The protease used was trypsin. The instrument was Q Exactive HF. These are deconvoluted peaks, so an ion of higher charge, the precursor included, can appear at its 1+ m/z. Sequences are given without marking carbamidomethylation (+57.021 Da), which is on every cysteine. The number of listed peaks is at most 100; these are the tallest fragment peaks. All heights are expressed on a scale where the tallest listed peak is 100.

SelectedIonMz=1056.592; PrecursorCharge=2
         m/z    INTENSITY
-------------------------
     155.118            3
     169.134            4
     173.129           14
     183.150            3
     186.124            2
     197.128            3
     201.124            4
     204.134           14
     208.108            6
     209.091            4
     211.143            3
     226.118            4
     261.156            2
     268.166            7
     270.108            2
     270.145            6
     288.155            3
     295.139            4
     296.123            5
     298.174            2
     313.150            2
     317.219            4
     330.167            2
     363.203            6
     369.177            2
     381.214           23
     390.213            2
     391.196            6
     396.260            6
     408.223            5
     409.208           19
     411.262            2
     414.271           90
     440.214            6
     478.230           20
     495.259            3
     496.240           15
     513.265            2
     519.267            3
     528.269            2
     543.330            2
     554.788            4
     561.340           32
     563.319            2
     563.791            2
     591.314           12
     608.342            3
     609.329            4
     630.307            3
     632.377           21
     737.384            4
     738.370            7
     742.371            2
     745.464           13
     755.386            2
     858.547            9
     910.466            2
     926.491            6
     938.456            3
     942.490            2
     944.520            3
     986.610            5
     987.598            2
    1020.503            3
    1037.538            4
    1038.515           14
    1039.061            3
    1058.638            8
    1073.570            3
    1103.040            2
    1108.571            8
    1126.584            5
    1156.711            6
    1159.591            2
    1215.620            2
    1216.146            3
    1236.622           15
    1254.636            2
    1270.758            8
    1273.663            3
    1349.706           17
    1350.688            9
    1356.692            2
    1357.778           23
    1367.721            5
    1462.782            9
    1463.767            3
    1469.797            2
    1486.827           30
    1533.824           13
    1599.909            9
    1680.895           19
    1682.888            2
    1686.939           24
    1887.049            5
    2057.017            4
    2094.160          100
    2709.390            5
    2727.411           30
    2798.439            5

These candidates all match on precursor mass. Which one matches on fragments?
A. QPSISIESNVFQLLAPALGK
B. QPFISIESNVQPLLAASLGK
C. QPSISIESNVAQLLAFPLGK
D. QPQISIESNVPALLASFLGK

Option C.

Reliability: 99%
Interpreted peaks: 204.13 y2 +GK, 317.22 y3 +L, 414.27 y4 +P, 561.34 y5 +F, 632.38 y6 +A, 745.46 y7 +L, 858.55 y8 +L, 986.61 y9 +Q, 1156.71 y11 +VA, 1270.76 y12 +N, 1357.78 y13 +S, 1486.83 y14 +E, 1599.91 y15 +I, 1686.94 y16 +S, 1887.05 y18 +SI, 226.12 b2 +QP, 313.15 b3 +S, 513.27 b5 +IS, 755.39 b7 +IE, 1126.58 b11, 1254.64 b12 +Q, 1367.72 b13 +L, 186.12 y2-H2O, 396.26 y4-H2O, 1469.80 y14-NH3, 208.11 b2-H2O, 209.09 b2-NH3, 295.14 b3-H2O, 296.12 b3-NH3, 408.22 b4-H2O, 409.21 b4-NH3, 495.26 b5-H2O, 496.24 b5-NH3, 608.34 b6-H2O, 609.33 b6-NH3, 737.38 b7-H2O, 738.37 b7-NH3, 938.46 b9-H2O, 1037.54 b10-H2O, 1038.52 b10-NH3, 1108.57 b11-H2O, 1236.62 b12-H2O, 1349.71 b13-H2O, 1350.69 b13-NH3, 1462.78 b14-H2O, 1463.77 b14-NH3, 1533.82 b15-H2O, 1680.90 b16-H2O, 173.13 internal-SI-CO, 183.15 internal-PL-CO, 201.12 internal-SI, 211.14 internal-PL, 268.17 internal-PLG, 270.15 internal-SIS-H2O, 288.16 internal-SIS, 298.17 internal-PSI, 330.17 internal-SIE